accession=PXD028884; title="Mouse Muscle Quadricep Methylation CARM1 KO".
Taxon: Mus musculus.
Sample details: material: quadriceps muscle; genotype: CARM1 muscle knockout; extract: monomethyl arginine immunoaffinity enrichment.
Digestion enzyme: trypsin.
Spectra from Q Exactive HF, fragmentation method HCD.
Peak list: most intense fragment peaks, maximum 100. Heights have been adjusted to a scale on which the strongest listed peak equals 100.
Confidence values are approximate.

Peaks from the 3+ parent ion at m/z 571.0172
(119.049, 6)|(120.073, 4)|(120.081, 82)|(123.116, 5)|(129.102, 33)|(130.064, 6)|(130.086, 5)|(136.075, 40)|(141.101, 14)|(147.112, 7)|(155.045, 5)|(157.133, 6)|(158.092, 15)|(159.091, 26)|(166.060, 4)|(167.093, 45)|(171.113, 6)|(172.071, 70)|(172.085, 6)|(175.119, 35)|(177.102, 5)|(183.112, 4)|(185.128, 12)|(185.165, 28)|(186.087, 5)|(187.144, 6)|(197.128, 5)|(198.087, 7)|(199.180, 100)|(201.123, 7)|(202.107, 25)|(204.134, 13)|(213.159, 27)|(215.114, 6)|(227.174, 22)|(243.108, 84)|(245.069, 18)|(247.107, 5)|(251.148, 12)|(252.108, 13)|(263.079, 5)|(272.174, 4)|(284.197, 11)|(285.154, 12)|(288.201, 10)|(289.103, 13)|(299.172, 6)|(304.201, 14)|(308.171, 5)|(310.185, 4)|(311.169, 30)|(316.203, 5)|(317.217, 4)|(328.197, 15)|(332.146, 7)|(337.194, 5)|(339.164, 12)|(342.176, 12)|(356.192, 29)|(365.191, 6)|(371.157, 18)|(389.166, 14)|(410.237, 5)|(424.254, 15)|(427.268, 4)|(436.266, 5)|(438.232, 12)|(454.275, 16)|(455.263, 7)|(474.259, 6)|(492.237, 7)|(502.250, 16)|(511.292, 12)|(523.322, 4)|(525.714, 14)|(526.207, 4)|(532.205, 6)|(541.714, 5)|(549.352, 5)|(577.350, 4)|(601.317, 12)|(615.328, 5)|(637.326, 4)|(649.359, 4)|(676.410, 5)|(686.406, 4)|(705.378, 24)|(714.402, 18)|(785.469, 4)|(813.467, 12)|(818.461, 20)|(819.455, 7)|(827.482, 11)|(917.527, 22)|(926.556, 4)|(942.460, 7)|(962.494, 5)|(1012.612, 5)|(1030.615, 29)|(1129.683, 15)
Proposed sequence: LLGNAIVIVLGH(cam)HLGK - moderate; else LLGNAIVIVLGHH(cam)LGK - very low
Localization is not certain.
Labelled peaks (top candidate):
y1-H2O+ 129.102
y1-NH3+ 130.086
y1+ 147.112
a2+ 199.180
y2+ 204.134
b2+ 227.174
int. GNA 243.108
b3+ 284.197
int. LGN 285.154
int. NAI 299.172
int. HLG 308.171
y3+ 317.217
int. LGNA 356.192
int. LGH(cam) 365.191
int. GH(cam)H 389.166
y4-H2O+ 436.266
y4+ 454.275
int. LGH(cam)H 502.250
y6+ 705.378
y7+ 818.461
y8+ 917.527
y9+ 1030.615
y10+ 1129.683